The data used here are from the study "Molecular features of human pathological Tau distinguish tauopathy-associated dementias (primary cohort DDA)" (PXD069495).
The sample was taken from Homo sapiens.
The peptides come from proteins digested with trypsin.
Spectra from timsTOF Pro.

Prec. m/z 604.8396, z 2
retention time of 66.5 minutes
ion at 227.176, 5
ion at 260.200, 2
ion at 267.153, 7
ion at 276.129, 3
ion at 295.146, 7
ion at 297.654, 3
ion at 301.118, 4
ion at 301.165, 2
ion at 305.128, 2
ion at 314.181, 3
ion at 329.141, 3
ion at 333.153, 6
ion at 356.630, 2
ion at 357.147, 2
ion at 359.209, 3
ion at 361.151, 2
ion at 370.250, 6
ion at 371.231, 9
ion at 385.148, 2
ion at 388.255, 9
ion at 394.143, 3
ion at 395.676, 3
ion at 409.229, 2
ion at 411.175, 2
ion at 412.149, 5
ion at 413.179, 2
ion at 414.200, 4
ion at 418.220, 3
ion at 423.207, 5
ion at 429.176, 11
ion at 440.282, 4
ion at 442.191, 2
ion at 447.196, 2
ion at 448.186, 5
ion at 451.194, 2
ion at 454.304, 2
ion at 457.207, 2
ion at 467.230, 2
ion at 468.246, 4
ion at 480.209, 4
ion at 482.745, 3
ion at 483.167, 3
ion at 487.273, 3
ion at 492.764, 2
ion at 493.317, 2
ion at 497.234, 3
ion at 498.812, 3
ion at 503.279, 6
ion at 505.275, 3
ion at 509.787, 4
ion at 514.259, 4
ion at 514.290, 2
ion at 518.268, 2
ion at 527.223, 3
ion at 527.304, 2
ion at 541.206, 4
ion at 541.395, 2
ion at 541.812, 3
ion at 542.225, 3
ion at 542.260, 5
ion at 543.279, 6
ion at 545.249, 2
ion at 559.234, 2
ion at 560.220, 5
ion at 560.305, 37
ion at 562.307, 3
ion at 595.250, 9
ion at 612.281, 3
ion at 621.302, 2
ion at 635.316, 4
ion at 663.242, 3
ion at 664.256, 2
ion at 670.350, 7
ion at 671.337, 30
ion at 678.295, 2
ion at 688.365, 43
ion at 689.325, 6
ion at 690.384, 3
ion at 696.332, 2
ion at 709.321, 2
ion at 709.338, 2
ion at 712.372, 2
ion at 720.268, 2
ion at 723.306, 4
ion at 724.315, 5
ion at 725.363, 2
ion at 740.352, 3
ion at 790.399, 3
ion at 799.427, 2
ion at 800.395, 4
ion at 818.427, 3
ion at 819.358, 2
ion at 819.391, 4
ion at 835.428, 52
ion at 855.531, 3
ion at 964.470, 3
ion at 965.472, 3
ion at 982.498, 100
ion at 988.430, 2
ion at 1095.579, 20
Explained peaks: {"y2": 260.200, "y3": 388.255, "y4": 503.279, "y5": 560.305, "y6": 688.365, "y7": 835.428, "y7(2+)": 418.220, "y8": 982.498, "y9": 1095.579, "b2": 227.176, "y3-17": 371.231, "y5-17": 543.279, "y6-18": 670.350, "y6-17": 671.337, "y8-17": 965.472, "y8-18(2+)": 482.745, "int FF": 295.146, "int FQG": 333.153, "int GDQL": 414.200, "int QGDQ": 429.176, "int FQGD": 448.186}
Assignment: IIFFQGDQLK
Certainty: 0.99
Chemical formula: C58H89N13O15; Theoretical neutral mass: 1207.6601 Da; Precursor mass error: +3.8 ppm; Matched intensity: 60%; Backbone bonds with an ion: 8 of 9; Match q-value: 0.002; Protein: V-type proton ATPase 116 kDa subunit a 1 (ATP6V0A1, Q93050); Protein positions: 221-230; Specificity: one end was not made by the enzyme